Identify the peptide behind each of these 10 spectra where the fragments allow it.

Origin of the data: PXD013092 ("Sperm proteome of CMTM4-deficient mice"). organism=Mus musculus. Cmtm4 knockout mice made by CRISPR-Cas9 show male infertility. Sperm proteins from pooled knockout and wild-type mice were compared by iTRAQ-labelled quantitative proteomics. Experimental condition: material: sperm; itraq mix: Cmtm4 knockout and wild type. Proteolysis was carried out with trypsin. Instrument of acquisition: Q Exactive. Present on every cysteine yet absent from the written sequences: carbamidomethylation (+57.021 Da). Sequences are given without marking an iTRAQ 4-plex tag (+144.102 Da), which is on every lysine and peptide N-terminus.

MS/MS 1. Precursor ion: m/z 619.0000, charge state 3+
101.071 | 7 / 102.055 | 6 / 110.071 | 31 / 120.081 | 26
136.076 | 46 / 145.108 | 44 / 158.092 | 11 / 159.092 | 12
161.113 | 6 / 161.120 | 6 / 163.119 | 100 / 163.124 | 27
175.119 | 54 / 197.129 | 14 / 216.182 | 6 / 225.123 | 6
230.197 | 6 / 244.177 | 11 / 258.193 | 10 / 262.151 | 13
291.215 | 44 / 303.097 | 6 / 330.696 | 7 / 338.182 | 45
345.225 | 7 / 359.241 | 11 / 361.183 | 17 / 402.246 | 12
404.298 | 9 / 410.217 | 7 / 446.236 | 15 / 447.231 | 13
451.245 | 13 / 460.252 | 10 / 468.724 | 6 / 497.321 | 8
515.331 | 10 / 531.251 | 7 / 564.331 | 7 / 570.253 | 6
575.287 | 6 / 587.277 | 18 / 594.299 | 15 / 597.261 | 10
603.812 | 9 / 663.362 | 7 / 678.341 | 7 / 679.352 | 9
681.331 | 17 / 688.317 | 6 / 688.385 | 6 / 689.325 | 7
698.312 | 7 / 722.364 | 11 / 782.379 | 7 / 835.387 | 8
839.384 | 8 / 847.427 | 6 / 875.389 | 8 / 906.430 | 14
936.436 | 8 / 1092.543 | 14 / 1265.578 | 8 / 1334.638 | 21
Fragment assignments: no ion series assigned
Leading candidate: not identified

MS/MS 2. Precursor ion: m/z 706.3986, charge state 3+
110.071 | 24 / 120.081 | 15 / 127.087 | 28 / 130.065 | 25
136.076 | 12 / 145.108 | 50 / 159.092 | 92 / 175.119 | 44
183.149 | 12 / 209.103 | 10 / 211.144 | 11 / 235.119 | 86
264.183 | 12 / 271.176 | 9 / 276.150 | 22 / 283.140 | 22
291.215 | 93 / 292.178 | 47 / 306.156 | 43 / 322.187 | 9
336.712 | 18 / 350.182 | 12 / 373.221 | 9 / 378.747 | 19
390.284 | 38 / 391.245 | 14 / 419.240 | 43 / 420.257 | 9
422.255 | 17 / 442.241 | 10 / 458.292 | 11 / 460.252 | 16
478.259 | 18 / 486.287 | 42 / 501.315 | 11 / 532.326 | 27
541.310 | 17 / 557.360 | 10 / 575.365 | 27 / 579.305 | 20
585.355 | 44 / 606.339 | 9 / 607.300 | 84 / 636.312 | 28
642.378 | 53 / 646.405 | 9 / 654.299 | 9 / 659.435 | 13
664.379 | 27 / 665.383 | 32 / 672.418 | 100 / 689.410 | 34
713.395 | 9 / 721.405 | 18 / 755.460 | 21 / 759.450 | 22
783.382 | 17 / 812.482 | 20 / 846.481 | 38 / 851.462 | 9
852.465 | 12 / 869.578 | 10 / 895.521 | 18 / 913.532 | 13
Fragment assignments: no ion series assigned
Leading candidate: not identified

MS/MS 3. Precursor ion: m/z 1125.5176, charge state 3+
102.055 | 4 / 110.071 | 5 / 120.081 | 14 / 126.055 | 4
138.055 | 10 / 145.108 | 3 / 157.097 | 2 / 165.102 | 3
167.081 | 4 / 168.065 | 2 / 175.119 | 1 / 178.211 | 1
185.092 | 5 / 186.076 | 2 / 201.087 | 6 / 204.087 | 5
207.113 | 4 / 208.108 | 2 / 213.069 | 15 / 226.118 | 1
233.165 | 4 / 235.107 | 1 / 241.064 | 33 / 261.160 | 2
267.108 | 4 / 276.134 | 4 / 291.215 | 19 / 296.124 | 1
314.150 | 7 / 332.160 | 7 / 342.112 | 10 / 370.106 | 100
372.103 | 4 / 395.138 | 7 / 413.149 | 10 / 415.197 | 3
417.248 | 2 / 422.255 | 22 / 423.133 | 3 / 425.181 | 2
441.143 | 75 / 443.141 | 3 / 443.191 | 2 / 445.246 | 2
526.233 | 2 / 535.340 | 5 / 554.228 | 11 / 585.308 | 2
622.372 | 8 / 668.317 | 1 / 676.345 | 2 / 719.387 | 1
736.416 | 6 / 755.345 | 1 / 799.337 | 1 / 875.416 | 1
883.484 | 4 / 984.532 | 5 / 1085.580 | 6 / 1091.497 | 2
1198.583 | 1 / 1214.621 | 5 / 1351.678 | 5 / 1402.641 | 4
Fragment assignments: no ion series assigned
Leading candidate: no peptide assigned

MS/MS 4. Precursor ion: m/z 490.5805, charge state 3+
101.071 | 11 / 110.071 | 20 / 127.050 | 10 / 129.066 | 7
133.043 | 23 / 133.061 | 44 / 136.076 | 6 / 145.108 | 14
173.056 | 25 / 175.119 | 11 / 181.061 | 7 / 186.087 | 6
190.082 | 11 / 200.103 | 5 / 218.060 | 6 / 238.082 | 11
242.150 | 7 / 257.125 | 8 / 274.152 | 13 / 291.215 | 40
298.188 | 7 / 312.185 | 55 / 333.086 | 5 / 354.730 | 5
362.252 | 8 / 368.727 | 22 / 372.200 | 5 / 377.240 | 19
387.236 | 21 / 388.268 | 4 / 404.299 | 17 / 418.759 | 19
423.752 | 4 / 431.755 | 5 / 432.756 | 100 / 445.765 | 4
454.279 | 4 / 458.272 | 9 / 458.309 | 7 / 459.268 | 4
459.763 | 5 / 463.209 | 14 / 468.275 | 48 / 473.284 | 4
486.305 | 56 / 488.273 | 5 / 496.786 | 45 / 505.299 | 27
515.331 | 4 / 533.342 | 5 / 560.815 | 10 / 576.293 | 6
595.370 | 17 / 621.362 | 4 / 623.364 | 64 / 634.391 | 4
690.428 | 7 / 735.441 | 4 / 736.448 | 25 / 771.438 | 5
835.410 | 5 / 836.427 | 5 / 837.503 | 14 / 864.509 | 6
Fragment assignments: no ion series assigned
Leading candidate: unknown

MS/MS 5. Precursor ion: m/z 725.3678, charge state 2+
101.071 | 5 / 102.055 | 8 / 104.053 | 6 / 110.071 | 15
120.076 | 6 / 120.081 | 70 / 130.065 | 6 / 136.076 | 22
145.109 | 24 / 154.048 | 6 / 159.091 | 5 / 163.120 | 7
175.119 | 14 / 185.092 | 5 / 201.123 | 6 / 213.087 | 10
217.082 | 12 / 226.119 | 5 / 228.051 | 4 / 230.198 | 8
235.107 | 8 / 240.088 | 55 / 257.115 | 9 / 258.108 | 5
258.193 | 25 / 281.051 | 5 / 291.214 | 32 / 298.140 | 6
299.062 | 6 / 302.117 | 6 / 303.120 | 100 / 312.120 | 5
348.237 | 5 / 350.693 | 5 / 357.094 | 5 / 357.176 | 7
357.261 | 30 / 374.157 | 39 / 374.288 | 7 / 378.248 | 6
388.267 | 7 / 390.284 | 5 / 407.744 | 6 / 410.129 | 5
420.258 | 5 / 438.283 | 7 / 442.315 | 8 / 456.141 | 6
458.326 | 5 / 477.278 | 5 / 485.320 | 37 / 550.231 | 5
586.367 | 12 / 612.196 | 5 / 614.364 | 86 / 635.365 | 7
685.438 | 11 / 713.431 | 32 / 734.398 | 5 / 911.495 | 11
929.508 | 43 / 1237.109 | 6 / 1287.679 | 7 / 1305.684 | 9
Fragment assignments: no ion series assigned
Leading candidate: none found

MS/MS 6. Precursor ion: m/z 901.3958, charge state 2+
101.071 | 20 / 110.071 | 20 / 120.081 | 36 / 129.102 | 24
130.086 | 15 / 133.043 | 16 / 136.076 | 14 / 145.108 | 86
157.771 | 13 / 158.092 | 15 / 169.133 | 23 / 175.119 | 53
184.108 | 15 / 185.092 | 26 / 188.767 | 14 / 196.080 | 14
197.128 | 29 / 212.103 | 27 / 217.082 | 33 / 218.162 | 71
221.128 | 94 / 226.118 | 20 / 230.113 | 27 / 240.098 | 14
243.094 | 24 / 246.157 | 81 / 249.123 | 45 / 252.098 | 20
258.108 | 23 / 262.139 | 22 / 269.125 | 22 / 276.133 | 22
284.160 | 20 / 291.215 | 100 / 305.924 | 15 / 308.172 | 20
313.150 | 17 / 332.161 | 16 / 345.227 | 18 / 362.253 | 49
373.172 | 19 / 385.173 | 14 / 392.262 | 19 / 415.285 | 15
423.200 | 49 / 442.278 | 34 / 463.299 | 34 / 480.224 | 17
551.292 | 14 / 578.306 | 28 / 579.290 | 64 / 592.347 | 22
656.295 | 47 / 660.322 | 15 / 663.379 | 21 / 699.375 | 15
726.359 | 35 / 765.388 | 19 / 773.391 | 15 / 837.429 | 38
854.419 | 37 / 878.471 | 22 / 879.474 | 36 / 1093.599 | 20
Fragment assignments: no ion series assigned
Leading candidate: none found

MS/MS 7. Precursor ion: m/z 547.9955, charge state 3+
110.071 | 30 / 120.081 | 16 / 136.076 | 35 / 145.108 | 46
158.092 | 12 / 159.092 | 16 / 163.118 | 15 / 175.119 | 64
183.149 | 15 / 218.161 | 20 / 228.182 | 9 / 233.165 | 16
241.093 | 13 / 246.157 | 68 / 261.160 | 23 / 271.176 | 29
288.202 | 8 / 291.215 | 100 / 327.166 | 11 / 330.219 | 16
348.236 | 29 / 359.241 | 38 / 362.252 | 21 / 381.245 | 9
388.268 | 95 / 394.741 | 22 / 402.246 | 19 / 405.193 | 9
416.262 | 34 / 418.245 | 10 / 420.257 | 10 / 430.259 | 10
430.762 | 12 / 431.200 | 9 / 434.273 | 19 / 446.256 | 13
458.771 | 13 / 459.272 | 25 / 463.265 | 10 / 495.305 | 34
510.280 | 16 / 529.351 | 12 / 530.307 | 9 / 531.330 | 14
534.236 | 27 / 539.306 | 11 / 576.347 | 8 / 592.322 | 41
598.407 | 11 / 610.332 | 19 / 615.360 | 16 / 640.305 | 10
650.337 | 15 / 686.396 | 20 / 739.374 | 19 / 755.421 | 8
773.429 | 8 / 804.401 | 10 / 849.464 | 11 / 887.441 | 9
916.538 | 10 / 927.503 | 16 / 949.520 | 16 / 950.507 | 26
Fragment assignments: y1 (291.215) | y2 (388.268) | intact tag (145.108) | b5 (686.396) | b8-H2O (927.503) | b4 (615.360) | y4 (598.407) | b6-H2O (755.421) | b6 (773.429)
Leading candidate: LQTQASATVPIPK (80%)

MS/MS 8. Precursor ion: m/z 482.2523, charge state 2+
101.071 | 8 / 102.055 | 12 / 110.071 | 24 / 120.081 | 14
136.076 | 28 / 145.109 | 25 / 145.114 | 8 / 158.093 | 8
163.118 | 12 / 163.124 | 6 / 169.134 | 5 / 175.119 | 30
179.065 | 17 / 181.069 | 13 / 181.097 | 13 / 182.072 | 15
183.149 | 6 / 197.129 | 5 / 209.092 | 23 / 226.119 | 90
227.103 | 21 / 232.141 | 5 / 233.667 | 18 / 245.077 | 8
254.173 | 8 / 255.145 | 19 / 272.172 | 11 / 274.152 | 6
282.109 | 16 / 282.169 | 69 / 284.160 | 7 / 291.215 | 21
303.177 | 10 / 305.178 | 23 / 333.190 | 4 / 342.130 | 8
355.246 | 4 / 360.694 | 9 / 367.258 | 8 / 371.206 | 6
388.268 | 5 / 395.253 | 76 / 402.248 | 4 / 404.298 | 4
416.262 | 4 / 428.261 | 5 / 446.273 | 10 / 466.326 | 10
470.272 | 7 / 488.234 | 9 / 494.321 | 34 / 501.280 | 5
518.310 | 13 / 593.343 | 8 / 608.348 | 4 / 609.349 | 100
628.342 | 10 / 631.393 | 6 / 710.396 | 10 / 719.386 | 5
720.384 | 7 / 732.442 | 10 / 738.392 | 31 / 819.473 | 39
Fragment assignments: no ion series assigned
Leading candidate: unidentified

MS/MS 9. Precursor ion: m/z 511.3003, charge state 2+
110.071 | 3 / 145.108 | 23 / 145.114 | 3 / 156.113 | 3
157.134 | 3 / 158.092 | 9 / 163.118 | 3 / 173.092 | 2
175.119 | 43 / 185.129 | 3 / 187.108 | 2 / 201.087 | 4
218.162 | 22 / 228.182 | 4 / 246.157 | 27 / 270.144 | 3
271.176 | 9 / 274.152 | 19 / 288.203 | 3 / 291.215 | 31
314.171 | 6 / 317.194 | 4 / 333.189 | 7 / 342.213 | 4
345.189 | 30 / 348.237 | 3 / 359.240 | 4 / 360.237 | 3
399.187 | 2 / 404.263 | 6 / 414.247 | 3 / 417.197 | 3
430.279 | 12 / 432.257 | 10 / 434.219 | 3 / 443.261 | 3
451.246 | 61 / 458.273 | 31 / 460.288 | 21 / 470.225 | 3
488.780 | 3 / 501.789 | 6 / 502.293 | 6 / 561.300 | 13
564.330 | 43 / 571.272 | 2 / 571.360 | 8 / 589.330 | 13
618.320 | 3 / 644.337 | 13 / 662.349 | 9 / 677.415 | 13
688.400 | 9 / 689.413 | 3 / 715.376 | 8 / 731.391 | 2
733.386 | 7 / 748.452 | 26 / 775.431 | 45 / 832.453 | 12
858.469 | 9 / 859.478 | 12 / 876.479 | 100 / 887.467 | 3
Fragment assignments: no ion series assigned
Leading candidate: unidentified

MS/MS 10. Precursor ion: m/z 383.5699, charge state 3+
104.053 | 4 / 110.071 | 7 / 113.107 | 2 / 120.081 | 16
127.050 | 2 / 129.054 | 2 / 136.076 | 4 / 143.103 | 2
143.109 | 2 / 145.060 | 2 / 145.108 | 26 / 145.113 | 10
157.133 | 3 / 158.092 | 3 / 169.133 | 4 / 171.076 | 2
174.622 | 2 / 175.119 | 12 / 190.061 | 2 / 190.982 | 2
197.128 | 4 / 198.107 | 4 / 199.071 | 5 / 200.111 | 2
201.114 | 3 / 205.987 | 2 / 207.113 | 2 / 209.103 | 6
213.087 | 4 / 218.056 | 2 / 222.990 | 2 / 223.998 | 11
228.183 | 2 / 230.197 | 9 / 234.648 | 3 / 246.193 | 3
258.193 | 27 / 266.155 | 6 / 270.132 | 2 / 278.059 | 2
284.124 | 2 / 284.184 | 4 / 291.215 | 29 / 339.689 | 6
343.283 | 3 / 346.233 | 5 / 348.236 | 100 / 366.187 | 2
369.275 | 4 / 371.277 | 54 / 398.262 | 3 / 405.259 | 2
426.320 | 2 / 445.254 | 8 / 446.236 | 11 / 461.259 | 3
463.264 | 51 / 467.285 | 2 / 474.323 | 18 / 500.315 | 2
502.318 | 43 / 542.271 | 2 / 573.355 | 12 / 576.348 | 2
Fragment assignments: no ion series assigned
Leading candidate: no peptide assigned